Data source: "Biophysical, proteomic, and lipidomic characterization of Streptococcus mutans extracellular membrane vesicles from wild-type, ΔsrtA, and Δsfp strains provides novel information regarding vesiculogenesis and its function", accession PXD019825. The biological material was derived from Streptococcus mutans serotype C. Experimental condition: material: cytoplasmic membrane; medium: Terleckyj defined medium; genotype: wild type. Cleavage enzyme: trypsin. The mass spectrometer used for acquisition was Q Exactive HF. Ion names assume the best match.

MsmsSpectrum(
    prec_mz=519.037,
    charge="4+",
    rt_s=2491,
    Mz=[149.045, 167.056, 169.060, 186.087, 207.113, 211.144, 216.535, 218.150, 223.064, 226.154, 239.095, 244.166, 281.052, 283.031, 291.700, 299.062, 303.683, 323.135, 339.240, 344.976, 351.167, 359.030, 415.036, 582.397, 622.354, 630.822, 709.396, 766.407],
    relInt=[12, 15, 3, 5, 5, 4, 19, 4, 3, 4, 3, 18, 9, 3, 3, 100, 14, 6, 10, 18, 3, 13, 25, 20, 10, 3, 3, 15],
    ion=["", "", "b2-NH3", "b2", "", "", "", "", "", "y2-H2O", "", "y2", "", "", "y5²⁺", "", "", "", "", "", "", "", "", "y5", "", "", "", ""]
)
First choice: ANQAYVDLHGTAHLPLKPK [tentative, 60%]
Neutral mass: 2072.119 Da